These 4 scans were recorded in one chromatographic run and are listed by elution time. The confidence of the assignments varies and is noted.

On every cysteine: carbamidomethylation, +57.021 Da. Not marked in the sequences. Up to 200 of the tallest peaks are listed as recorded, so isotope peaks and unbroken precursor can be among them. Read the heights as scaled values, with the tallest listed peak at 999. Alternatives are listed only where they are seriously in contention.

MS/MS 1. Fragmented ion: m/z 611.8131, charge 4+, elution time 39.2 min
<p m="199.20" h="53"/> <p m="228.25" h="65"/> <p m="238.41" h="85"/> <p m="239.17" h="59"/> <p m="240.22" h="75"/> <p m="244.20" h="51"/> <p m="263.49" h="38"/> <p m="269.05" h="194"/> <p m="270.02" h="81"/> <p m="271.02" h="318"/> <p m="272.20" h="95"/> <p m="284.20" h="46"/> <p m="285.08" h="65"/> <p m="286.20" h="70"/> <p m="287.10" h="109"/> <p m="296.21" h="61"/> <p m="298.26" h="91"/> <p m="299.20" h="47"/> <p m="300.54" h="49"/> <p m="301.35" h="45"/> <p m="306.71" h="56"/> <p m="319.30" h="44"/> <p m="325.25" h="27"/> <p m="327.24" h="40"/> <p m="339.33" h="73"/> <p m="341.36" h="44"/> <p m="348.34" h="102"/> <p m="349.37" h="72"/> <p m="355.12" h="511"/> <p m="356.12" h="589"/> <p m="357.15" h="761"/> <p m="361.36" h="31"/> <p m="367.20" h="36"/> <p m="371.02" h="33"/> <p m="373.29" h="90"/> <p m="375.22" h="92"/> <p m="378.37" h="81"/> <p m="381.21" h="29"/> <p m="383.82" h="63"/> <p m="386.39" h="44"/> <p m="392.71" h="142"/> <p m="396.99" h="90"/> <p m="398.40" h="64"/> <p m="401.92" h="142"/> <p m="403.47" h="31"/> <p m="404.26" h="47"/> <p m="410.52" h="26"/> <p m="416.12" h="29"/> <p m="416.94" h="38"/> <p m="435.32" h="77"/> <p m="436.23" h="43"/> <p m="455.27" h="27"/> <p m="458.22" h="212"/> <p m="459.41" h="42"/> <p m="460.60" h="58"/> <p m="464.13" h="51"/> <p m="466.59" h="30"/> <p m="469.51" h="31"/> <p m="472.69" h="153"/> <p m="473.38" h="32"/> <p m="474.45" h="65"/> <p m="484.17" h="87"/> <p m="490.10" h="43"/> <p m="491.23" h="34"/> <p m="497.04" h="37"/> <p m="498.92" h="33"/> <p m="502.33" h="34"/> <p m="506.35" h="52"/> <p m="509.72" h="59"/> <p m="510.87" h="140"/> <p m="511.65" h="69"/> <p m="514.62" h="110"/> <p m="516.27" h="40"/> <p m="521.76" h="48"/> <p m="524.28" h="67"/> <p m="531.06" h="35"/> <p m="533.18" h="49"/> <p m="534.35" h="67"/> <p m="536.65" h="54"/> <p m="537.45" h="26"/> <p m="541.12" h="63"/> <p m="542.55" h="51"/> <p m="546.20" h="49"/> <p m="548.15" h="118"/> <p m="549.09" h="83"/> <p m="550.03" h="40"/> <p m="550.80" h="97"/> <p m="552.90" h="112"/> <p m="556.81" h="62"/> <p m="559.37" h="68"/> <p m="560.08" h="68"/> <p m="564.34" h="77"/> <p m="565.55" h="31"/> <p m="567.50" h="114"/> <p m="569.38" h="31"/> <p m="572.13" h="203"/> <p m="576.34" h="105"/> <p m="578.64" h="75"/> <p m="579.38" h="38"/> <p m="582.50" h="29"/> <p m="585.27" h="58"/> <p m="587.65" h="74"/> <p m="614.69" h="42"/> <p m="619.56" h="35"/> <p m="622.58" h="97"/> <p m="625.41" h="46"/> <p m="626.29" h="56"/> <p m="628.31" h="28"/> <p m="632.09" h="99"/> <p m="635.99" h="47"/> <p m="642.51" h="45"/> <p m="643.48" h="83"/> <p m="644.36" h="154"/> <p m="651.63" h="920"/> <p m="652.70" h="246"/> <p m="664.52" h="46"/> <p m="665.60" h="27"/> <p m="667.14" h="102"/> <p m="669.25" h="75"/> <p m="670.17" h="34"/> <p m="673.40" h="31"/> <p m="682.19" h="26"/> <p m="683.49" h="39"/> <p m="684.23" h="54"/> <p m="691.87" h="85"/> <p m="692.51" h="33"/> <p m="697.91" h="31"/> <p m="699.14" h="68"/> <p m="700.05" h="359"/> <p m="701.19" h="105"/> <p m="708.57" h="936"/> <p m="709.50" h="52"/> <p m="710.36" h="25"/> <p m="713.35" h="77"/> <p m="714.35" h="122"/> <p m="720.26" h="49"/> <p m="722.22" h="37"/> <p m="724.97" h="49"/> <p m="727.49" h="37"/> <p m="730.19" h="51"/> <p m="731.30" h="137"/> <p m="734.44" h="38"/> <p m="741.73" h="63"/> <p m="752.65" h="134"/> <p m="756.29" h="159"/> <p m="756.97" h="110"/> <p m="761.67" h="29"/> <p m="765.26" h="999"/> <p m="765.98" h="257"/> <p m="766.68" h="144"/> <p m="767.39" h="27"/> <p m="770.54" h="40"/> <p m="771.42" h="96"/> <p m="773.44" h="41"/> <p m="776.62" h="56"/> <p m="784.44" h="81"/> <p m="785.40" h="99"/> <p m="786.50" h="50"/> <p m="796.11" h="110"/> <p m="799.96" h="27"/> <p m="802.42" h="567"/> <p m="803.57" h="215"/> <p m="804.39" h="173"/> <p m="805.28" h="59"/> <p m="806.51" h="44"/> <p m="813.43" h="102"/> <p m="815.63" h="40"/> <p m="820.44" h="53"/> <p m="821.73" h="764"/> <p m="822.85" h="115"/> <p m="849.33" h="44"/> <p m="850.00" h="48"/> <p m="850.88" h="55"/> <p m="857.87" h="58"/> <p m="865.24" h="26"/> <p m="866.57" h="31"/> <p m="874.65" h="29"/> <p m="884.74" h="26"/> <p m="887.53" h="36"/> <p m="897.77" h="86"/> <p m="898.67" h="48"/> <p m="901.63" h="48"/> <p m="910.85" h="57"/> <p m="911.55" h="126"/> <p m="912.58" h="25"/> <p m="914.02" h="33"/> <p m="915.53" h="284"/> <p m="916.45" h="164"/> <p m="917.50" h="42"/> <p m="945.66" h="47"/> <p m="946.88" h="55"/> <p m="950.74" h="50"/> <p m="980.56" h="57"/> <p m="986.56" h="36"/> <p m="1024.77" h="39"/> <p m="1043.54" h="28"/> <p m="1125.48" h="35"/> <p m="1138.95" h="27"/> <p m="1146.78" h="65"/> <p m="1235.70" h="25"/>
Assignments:
298.26	b2
378.37	y3
401.92	b7^2+
458.22	b8^2+
484.17	b4
506.35	y4
572.13	b10^2+ or y15^3+
644.36	b5
651.63	y11^2+
708.57	y12^2+
731.30	b6
765.26	y13^2+
766.68	b20^3+
784.44	b7-H2O
802.42	b7
803.57	b7 13C
821.73	y14^2+
915.53	b8
916.45	b8 13C
Assignment: CHVSCSALLNPNLKETIKCAK picked at isotope +1
Chance of being right: 0.98
Alternative assignments: -

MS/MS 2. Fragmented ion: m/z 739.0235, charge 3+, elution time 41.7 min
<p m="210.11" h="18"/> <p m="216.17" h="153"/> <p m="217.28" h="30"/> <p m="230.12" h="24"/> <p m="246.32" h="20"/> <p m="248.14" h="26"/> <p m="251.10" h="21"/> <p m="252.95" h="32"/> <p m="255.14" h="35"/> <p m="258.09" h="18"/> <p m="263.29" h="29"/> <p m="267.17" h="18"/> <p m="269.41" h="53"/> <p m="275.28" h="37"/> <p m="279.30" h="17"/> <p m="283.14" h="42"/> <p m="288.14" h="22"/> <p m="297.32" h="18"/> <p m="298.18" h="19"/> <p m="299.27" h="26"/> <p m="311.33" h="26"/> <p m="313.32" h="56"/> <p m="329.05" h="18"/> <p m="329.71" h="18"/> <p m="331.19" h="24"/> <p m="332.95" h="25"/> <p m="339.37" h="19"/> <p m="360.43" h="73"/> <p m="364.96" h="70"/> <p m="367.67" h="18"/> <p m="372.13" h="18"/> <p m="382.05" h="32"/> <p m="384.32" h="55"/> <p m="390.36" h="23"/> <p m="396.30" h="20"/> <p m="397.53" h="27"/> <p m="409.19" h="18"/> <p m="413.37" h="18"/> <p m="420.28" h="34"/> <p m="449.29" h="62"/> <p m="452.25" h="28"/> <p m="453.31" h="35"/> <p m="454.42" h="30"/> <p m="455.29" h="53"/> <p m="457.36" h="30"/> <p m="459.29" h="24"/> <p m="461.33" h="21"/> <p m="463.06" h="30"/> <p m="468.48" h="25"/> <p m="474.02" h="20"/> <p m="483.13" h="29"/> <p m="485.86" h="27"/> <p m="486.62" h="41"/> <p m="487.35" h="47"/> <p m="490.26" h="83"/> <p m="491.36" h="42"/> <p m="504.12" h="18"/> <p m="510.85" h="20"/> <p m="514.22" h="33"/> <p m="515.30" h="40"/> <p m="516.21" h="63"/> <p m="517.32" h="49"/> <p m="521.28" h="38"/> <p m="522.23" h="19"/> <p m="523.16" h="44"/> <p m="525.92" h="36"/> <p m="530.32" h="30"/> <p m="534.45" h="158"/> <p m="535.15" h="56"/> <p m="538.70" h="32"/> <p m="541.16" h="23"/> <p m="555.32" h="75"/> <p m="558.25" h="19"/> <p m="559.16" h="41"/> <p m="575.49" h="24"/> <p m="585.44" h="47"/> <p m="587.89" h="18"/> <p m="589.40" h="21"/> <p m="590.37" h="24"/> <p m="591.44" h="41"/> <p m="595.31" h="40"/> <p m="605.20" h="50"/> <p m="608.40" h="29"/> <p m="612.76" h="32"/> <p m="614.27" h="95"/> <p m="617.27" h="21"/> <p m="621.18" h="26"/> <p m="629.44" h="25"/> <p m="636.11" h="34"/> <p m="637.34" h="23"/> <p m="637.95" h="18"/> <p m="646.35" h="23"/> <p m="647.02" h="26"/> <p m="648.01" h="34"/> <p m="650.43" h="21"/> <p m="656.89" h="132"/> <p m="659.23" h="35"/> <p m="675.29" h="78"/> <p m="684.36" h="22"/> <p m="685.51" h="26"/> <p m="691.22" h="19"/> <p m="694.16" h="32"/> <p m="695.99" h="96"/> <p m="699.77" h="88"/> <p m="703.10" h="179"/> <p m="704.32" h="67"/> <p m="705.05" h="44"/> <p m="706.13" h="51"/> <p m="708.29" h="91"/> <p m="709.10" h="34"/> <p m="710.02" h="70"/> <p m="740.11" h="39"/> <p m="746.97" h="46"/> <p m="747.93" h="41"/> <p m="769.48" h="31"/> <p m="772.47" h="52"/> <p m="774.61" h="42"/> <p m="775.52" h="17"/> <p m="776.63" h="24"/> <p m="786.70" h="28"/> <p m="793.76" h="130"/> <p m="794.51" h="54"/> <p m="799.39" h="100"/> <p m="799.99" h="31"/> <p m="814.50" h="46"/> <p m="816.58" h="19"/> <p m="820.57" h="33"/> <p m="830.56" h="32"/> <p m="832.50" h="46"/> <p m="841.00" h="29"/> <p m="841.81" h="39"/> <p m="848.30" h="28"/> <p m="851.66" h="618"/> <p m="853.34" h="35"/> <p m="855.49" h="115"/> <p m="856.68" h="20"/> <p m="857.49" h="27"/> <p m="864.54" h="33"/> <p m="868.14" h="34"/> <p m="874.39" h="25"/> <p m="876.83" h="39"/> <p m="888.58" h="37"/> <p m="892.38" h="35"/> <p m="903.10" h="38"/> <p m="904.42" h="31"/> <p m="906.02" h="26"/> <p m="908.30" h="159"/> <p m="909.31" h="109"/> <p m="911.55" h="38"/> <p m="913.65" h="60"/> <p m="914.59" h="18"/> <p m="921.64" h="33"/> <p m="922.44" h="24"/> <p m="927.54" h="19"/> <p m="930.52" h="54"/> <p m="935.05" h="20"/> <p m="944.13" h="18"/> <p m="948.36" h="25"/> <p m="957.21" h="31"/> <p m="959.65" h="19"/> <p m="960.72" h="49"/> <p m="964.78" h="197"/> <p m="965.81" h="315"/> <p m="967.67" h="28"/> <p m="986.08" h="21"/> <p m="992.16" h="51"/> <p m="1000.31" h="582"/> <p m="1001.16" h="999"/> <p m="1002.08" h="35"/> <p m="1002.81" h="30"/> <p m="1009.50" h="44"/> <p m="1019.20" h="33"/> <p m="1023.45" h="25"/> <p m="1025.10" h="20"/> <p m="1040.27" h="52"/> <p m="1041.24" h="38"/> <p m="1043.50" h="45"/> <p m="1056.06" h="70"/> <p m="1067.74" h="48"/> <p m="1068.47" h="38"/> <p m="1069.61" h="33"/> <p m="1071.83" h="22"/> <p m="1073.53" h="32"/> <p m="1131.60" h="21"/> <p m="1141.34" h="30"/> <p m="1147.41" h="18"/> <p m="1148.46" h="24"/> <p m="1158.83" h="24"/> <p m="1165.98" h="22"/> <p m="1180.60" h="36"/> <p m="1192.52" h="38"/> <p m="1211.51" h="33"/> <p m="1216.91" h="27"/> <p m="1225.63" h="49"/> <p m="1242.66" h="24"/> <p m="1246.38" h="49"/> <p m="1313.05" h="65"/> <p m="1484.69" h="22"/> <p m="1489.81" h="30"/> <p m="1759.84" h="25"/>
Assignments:
216.17	b2
275.28	y2
514.22	b5
534.45	y9^2+
629.44	b6
656.89	y11^2+
793.76	y13^2+
851.66	y14^2+
908.30	y15^2+
964.78	y16^2+
1000.31	b9 or y17^2+
1068.47	y9
Assignment: SQANLDNCPFPN(+0.98)QPDLQKK
Chance of being right: 0.20
Alternative assignments: SQANLDNCPFPNQPDLQ(+0.98)KK (confidence 0.15); SQANLDNCPFPNQ(+0.98)PDLQKK (confidence 0.15); SQANLDN(+0.98)CPFPNQPDLQKK (confidence 0.15)

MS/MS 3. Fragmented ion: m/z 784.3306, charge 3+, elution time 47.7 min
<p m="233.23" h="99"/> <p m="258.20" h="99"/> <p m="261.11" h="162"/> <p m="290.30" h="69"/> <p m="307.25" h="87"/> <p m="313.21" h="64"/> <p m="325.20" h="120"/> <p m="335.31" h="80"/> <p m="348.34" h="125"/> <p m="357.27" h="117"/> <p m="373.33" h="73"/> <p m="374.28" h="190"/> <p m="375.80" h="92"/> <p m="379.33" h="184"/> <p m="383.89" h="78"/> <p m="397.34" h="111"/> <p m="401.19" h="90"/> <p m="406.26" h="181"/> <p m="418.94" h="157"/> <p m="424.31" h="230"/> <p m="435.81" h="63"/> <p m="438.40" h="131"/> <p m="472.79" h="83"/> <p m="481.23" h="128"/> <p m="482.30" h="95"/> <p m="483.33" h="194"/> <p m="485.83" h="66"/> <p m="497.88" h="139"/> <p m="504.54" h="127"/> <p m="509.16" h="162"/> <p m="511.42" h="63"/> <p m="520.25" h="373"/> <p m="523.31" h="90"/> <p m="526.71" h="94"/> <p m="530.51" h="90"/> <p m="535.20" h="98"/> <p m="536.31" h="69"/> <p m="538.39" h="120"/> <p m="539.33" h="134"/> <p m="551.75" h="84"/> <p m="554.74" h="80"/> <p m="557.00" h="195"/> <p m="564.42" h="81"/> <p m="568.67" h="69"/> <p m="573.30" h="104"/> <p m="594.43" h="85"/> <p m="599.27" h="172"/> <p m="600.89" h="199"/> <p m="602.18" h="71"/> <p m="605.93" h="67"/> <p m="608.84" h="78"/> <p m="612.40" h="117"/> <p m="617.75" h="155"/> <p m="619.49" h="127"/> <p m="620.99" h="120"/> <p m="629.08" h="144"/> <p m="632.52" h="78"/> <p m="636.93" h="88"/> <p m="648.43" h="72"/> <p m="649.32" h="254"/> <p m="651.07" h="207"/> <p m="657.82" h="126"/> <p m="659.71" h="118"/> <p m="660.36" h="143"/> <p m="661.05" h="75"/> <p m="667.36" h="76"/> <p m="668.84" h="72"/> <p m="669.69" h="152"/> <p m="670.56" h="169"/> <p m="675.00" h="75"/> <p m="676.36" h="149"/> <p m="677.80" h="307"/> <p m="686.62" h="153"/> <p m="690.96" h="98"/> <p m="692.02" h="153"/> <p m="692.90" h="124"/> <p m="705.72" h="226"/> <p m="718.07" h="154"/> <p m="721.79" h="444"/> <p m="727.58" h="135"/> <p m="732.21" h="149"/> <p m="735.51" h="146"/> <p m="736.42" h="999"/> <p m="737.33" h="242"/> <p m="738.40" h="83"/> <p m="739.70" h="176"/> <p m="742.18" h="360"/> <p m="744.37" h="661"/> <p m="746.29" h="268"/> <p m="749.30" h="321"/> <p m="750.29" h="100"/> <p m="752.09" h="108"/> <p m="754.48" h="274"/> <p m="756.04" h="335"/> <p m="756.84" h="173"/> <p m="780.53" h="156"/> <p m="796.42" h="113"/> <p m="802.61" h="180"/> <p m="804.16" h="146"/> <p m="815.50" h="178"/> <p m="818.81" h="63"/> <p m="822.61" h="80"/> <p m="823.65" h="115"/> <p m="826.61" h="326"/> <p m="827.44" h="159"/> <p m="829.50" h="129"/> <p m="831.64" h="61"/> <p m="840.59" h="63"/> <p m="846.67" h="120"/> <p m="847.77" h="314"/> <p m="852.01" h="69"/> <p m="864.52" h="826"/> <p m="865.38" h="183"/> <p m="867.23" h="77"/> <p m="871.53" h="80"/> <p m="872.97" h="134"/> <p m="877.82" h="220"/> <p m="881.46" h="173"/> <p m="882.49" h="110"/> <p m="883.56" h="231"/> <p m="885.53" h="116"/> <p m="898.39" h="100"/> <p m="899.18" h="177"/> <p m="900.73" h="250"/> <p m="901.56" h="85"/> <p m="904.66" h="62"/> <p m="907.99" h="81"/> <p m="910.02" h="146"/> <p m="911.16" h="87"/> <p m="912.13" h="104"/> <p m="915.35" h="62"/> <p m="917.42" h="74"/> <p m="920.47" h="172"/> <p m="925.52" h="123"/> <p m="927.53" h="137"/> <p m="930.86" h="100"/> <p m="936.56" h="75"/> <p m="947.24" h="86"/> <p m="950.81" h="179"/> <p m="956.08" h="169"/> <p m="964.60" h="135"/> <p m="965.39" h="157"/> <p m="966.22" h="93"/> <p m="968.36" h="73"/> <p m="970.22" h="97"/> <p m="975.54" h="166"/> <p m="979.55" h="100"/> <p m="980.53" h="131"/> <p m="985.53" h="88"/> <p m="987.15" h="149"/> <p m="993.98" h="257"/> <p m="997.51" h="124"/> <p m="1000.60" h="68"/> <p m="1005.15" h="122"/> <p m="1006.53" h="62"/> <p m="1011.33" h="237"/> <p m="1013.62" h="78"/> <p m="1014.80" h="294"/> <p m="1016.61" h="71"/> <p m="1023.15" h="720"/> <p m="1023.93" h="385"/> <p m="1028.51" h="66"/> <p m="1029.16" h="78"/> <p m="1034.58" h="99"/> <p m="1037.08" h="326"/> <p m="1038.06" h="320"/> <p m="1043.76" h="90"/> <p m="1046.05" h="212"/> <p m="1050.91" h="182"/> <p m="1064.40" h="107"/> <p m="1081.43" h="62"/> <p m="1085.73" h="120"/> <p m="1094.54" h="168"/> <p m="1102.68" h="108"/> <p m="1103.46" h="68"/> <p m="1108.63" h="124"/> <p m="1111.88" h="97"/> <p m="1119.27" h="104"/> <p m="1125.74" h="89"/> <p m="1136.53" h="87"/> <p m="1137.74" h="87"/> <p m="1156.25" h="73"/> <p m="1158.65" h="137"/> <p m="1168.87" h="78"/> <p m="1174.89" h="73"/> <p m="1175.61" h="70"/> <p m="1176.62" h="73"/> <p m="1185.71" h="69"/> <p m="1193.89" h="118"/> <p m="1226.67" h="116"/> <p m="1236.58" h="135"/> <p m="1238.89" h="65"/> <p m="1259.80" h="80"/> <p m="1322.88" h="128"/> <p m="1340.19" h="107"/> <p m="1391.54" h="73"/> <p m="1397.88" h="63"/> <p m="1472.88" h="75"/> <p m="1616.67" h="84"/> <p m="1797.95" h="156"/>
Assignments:
233.23	a2
307.25	y2
406.26	y3
424.31	b3
481.23	b4
520.25	y4
538.39	b5
620.99	y10^2+
649.32	y5
677.80	y11^2+
736.42	y6
737.33	y6 13C
744.37	b13^2+
826.61	b7
852.01	b15^2+
864.52	y7
865.38	y7 13C
883.56	b8
964.60	y17^2+ or b17-H2O^2+
997.51	b9
1023.15	b18^2+
1037.08	y18-H2O^2+
1046.05	y18^2+
1102.68	y19^2+
1125.74	y9
1226.67	b11
Assignment: FIYGGCQGNNN(+0.98)NFQSENVCK
Chance of being right: 0.45
Alternative assignments: FIYGGCQGNN(+0.98)NNFQSENVCK (confidence 0.35); FIYGGCQGNNNN(+0.98)FQSENVCK (confidence 0.20)

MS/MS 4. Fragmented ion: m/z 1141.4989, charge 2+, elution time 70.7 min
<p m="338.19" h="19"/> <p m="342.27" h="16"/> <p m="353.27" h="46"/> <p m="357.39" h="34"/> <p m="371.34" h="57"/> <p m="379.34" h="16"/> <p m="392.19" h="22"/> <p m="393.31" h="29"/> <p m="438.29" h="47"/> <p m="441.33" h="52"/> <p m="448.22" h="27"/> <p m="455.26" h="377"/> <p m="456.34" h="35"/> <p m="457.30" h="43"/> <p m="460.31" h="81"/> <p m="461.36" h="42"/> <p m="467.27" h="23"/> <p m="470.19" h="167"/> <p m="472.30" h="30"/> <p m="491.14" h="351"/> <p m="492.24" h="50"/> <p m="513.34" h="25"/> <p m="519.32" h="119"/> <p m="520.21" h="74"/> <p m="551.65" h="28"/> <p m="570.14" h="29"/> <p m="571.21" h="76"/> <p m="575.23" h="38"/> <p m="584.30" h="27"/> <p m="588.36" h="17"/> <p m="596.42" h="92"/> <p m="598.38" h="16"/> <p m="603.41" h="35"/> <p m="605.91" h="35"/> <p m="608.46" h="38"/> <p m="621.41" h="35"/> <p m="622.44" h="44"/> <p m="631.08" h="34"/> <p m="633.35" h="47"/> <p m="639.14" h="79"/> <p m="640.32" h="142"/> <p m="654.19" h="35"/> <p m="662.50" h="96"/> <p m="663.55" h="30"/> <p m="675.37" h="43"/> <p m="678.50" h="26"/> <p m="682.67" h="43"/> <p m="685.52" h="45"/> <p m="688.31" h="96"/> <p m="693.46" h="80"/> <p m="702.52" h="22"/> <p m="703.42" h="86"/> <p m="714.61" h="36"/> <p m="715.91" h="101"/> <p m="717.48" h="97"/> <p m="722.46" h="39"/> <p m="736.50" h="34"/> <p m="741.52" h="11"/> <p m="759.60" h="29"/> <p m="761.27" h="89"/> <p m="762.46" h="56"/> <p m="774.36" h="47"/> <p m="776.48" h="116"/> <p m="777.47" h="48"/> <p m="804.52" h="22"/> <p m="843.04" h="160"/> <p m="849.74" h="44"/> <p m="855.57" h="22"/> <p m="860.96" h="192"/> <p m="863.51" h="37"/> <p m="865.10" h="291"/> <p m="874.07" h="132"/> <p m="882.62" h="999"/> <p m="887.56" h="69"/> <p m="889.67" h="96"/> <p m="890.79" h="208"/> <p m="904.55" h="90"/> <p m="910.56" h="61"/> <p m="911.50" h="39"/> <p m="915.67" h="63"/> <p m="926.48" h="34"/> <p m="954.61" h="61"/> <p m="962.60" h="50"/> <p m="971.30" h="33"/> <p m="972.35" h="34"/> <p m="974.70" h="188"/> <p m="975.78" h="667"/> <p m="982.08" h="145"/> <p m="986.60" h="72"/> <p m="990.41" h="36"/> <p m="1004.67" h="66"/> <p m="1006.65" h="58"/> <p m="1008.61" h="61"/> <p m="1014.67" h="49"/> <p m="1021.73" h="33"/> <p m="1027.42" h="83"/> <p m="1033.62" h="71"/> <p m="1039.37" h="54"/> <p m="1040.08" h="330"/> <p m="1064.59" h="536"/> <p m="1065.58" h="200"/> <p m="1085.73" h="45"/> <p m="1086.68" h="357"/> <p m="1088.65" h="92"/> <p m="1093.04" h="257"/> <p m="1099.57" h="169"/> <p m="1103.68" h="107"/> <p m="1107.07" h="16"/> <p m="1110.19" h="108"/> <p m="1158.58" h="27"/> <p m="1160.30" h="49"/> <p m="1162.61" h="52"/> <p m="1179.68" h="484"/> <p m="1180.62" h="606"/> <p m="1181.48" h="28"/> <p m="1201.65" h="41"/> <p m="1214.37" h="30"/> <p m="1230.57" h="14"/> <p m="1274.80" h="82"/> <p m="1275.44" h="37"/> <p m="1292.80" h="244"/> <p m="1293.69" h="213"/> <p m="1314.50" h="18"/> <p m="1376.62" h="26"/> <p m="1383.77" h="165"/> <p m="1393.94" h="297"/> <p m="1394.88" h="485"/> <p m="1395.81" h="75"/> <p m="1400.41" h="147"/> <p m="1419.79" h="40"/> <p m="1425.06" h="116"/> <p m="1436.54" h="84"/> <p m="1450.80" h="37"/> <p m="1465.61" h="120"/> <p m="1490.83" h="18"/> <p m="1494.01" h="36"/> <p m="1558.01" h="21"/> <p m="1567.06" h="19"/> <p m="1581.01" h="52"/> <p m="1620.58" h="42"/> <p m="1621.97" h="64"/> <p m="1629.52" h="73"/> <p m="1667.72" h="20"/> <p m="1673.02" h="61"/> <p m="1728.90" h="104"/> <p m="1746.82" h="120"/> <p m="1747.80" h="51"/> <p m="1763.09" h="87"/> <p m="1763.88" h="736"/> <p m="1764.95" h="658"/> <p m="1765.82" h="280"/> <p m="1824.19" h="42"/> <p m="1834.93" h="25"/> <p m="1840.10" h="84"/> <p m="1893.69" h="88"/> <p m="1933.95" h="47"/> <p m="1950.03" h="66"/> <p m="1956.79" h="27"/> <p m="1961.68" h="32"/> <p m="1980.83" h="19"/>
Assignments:
460.31	y4
519.32	b5
598.38	b6-H2O
662.50	y6
663.55	y6 13C
675.37	a7
685.52	b7-H2O
703.42	b7
759.60	y7-NH3
776.48	y7
777.47	y7 13C
882.62	y15^2+
887.56	y8-NH3
889.67	b8
904.55	y8
962.60	a9
975.78	y16^2+
1064.59	y9
1065.58	y9 13C
1085.73	b10-H2O
1103.68	b10
1162.61	y10-NH3
1179.68	y10
1201.65	b11-NH3
1274.80	y11-H2O
1292.80	y11
1293.69	y11 13C
1393.94	y12
1746.82	y15-NH3
1747.80	y15-NH3 13C
1763.88	y15
1764.95	y15 13C
1950.03	y16
Assignment: GM(+15.99)GAWPSWTLN(+0.98)CQNSDTLAR
Chance of being right: 0.85
Alternative assignments: GM(+15.99)GAWPSWTLNCQN(+0.98)SDTLAR (confidence 0.10); GM(+15.99)GAWPSWTLNCQ(+0.98)NSDTLAR (confidence 0.05)

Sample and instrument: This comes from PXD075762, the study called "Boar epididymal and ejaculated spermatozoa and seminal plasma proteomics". Species of origin: Sus scrofa domesticus. The study characterises the proteomes of boar epididymal spermatozoa, ejaculated spermatozoa and seminal plasma to identify seminal plasma proteins bound to ejaculated sperm. Pooled samples from several boars were separated by SDS-PAGE into 20 gel bands each, and each band was analysed by nanoLC-MS/MS, in technical triplicate for the sperm samples. Recorded for this sample: strain: Pietrain; material: epididymal spermatozoa; health: mature fertile; fraction: gel band 18; extract: SDS extraction, SDS-PAGE in-gel tryptic digest. Digestion: trypsin. Fragment spectra were generated by CID and measured on LTQ Orbitrap Velos. The fragment scans are low resolution (about ±0.5 m/z).